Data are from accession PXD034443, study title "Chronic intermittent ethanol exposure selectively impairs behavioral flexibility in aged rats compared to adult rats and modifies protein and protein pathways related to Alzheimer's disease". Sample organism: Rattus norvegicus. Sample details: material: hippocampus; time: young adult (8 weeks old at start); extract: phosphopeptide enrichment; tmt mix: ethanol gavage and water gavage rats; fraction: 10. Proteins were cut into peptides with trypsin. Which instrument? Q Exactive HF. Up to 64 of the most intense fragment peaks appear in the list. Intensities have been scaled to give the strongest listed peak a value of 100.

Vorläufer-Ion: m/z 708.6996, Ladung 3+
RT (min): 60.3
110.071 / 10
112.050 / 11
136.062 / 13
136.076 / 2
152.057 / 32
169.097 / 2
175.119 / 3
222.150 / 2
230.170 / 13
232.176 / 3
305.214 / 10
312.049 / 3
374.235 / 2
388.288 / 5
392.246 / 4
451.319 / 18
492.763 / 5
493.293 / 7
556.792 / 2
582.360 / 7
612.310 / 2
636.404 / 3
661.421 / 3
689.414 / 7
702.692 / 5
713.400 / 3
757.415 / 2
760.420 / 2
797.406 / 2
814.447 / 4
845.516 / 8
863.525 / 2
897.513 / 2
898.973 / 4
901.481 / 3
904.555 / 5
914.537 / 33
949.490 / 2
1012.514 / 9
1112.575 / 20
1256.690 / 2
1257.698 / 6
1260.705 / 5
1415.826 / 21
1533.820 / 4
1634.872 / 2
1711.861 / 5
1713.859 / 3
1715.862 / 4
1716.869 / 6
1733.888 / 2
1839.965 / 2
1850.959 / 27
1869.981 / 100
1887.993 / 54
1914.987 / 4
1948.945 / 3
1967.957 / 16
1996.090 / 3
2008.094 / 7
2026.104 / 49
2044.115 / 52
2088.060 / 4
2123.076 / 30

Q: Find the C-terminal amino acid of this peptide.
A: K = lysine.

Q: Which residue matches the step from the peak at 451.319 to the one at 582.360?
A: Difference 131.041, in line with methionine (M) (residue mass 131.040).

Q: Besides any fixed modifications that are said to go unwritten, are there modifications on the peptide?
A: Yes - a TMTpro tag on the N-terminus, phosphorylation on S6 and a TMTpro tag on K14.

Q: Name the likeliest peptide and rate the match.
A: [+304.2071]-STPVRS[+79.9663]PGGSTMMK[+304.2071]
Reliability: very strong

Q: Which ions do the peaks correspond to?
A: 914.537 b6-H3PO4+, 1112.575 y8+, 451.319 y1+, 305.214 tag ion, 1012.514 b6+, 845.516 b5+, 582.360 y2+, 689.414 b4+, 493.293 b2+, 702.692 parent-H2O+++, 392.246 b1+, 1533.820 y12-H3PO4+, 814.447 y4+, 713.400 y3+, 901.481 y5+, 661.421 a4+, 1634.872 y13-H3PO4+, 612.310 b9++, 556.792 y8++

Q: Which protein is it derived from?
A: Paralemmin-1 (Palm, Q920Q0), residues 152 to 165.

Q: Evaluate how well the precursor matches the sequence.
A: Calc. m/z 708.6995, error +0.2 ppm.